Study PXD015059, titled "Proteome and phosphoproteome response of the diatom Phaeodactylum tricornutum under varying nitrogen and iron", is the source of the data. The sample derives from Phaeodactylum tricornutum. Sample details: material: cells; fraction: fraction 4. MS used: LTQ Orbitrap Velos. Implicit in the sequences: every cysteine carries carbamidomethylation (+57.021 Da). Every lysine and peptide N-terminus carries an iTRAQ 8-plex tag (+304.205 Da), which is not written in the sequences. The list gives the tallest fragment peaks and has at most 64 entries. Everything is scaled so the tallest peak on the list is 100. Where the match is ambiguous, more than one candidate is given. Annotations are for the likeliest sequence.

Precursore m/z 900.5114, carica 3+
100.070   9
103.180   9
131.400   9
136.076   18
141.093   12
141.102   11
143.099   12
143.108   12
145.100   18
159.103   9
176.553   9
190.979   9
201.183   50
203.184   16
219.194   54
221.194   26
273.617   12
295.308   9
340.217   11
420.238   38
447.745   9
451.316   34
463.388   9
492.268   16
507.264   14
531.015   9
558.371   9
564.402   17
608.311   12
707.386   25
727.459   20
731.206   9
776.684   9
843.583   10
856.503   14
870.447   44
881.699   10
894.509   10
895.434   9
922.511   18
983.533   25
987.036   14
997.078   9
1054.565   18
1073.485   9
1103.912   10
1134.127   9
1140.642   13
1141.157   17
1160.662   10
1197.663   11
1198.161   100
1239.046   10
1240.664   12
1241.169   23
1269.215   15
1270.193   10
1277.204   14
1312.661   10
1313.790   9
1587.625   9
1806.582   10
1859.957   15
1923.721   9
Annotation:
b5 870.447
b1 420.238
y1 451.316
b6 983.533
b4 707.386
y3 727.459
immonium Y 136.076
b11++ 922.511
b7 1054.565
y2 564.402
y14++ M+1 1141.157
b2 507.264
b12++ 987.036
y4 856.503
y14++ 1140.642
b3 608.311
p-H2O+++ 894.509
b9 1312.661
y11++ 997.078
Proposed sequence: DSTVYIAEEVKEYLK, probability 0.99
Modifications: only the fixed ones | Elemental formula: C102[13C]21H199N26[15N]3O37 | Calculated monoisotopic mass: 2698.5197 Da | Mass error: -2.7 ppm | Matched intensity: 35% | Measured neutral mass: 2698.512 Da | Residues the ladder does not order: V10-K11